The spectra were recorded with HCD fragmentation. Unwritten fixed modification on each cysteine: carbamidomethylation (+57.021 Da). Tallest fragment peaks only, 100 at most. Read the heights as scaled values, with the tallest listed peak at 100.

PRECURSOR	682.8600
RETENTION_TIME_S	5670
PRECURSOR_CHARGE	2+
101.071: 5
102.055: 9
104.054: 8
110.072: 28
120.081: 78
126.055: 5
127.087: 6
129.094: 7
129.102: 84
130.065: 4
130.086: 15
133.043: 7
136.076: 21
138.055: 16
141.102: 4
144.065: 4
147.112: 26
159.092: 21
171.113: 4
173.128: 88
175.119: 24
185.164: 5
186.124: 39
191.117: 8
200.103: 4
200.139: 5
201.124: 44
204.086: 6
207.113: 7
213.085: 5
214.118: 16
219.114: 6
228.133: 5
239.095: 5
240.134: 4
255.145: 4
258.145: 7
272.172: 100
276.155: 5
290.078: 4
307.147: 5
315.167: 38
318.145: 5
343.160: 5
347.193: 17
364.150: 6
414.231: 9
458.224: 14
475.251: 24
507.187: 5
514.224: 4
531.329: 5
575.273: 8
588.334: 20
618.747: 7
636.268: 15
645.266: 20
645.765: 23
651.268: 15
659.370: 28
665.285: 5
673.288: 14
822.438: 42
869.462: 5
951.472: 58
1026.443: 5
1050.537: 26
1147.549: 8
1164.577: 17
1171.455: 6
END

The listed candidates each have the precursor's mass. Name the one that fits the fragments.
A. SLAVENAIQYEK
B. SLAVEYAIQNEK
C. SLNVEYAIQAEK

Best fit: C

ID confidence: 99%
Fragment matches:
147.112: y1
276.155: y2
347.193: y3
475.251: y4
588.334: y5
659.370: y6
822.438: y7
951.472: y8
1050.537: y9
1164.577: y10
201.124: b2
315.167: b3
414.231: b4
129.102: y1-H2O
130.086: y1-NH3
258.145: y2-H2O
458.224: y4-NH3
1147.549: y10-NH3
173.128: a2
186.124: internal-NV-CO
200.103: internal-QA
200.139: internal-LN-CO
214.118: internal-NV
228.133: internal-LN
343.160: internal-NVE
364.150: internal-EYA
101.071: immonium Q
102.055: immonium E
136.076: immonium Y